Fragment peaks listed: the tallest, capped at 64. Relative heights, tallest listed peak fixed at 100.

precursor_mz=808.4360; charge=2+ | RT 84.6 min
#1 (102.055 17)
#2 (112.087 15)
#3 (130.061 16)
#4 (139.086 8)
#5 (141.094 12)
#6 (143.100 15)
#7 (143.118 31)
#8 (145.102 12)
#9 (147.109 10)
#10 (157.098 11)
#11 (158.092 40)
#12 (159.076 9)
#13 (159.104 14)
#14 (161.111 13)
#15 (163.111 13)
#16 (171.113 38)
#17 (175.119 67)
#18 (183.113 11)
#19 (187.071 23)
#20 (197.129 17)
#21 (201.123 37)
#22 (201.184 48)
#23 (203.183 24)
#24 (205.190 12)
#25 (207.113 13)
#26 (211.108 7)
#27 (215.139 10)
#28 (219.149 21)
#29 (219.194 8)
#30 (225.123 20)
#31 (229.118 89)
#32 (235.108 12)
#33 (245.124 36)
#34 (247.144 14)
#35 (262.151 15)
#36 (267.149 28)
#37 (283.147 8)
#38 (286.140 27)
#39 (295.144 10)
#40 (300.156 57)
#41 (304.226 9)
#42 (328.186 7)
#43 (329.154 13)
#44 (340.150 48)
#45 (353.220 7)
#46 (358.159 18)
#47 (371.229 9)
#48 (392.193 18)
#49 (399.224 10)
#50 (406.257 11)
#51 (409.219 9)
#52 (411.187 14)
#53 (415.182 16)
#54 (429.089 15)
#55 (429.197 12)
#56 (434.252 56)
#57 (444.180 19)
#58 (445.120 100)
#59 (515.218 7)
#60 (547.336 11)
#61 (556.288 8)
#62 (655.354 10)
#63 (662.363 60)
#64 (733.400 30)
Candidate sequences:
  (itraq8)-ELDAVEVFFSR, probability 99%
Chemical formula: C67[13C]7H114N17[15N]O22; Precursor error: +0.9 ppm; Share of listed intensity explained: 37%; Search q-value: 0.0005; Observed mass: 1614.857 Da; Stretches of unproven order: V5-E6
Assignments: 102.055 E immonium | 112.087 R-NH3 immonium | 158.092 y1-NH3 | 175.119 y1 | 245.124 y2-NH3 | 262.151 y2 | 286.140 int. DAV | 300.156 int. LDA | 328.186 y5^2+ | 392.193 y3-NH3 | 399.224 int. LDAV | 406.257 a1 | 409.219 y3 | 415.182 int. DAVE | 434.252 b1 | 547.336 b2 | 556.288 y4 | 655.354 y5 | 662.363 b3 | 733.400 b4

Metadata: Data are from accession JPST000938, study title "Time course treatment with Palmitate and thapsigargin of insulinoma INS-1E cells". Sample origin: Rattus rattus. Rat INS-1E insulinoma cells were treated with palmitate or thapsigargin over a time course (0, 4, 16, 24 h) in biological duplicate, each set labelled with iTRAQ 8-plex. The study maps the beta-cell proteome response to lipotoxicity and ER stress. The protein sample was treated with trypsin for digestion. Fragment spectra were generated by HCD and measured on LTQ Orbitrap Velos.